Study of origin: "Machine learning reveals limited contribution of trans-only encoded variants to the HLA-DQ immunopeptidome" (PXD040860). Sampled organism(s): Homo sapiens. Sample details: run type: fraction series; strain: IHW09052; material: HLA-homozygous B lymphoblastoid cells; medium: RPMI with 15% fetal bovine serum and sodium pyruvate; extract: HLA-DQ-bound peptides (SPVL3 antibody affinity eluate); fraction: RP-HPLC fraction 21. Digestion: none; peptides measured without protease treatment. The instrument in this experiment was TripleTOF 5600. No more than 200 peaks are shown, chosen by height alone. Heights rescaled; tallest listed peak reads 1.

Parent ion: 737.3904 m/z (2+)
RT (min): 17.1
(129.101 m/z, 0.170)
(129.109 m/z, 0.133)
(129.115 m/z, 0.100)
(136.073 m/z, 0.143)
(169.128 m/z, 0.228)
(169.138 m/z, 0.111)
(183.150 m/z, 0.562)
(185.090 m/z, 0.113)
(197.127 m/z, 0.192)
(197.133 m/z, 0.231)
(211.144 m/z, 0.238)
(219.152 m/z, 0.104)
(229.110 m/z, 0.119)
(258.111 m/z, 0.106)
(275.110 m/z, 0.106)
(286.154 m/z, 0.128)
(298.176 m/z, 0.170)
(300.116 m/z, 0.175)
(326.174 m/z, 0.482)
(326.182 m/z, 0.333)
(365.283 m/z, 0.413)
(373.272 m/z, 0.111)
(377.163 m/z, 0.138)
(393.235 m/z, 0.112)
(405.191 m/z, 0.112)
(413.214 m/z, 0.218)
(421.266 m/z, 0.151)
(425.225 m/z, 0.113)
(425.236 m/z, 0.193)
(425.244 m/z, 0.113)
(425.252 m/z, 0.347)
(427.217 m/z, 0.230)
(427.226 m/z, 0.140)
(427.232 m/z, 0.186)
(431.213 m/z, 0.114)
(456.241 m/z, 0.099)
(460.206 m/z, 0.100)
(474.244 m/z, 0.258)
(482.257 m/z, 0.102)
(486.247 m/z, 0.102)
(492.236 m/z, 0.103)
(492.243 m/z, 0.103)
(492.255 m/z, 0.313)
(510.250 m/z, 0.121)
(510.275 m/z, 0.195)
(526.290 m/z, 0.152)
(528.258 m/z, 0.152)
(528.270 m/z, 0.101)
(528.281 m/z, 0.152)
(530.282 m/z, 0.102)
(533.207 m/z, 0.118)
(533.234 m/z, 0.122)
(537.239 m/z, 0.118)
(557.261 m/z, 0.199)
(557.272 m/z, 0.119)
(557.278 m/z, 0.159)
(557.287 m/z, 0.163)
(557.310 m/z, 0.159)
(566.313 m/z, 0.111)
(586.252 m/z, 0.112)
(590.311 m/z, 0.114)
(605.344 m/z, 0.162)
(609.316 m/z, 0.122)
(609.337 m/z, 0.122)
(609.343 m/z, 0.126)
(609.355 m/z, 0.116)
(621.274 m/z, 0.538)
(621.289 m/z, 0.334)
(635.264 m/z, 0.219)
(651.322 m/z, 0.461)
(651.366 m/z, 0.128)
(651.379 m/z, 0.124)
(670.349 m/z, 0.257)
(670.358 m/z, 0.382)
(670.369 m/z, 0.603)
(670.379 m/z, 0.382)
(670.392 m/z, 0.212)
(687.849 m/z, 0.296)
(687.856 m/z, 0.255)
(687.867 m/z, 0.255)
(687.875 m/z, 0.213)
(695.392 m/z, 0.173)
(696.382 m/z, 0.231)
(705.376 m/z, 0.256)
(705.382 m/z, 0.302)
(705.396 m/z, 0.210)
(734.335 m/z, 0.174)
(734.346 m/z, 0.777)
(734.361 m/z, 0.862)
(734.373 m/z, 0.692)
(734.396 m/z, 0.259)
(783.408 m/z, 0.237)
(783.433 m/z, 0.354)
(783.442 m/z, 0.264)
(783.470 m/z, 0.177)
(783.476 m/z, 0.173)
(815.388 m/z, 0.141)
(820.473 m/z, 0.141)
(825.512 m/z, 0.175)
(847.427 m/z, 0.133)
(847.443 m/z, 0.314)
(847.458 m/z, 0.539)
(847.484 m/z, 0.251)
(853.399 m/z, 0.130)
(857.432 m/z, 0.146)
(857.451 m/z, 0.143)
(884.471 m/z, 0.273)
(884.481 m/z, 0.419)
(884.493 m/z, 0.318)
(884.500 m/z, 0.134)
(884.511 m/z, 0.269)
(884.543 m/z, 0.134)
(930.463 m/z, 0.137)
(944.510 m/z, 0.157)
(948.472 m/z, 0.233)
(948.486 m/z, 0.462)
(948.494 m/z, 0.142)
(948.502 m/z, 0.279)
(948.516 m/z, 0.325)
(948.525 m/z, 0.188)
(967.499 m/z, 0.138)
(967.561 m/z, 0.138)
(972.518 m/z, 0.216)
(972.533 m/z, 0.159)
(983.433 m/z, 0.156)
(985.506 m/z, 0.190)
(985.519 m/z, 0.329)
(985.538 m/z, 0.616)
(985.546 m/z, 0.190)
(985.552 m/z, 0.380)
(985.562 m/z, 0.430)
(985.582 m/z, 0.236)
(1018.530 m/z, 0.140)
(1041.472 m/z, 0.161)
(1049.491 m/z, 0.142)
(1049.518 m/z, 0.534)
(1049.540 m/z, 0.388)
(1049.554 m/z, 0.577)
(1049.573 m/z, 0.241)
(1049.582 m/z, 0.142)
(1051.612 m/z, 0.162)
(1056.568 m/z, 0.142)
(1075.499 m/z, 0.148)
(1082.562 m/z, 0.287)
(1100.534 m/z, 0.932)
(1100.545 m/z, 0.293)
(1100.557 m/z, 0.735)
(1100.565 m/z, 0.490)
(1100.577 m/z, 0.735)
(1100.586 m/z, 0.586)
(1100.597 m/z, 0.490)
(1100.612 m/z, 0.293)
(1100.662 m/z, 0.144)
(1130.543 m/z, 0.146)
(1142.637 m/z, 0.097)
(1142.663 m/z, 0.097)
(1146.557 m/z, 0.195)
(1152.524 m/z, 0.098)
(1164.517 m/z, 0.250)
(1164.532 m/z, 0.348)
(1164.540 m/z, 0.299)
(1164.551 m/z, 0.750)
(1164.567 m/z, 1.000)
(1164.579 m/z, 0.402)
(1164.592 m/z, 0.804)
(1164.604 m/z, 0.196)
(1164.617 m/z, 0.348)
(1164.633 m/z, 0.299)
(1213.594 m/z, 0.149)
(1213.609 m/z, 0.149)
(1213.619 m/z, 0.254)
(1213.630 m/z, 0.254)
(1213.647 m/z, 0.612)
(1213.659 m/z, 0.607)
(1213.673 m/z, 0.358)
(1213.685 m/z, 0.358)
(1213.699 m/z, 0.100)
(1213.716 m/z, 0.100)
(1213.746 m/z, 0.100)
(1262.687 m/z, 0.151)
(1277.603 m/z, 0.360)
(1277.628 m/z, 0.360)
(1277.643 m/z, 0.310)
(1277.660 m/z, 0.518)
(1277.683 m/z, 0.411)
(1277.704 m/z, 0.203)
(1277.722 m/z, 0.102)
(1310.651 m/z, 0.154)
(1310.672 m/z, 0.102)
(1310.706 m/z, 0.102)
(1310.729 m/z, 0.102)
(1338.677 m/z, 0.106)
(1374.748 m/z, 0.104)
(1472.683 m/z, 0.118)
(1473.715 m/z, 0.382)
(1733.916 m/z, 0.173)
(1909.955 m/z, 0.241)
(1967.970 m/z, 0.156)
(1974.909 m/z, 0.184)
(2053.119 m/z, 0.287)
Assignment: VPIDTTIIM[Oxidation]NGRQ
Confidence in the match: 0.90
Alternatives: n/a
Calculated mass: 1472.7657 Da; Precursor mass error: +0.4 ppm; Intensity explained: 17%; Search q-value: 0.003; Protein: Disintegrin and metalloproteinase domain-containing protein 19 (ADAM19, Q9H013); Protein positions: 590-602; Species: Homo sapiens
Annotation:
ion	m/z
immonium R	129.115
b2	197.127
y2-NH3	286.154
b4	425.236
y4	474.244
b5	526.290
y5-CH4SO	557.278
b6-H2O	609.316
y5	621.274
y6-CH4SO	670.358
y12++	687.856
y6	734.361
y7-CH4SO	783.442
y7	847.443
y8-CH4SO	884.493
y8	948.486
y9-CH4SO	985.538
y9	1049.540
y10-CH4SO	1100.565
y10-H2O	1146.557
y10	1164.567
y11-CH4SO	1213.647
y11	1277.660
b12-NH3	1310.672
y12-CH4SO	1310.706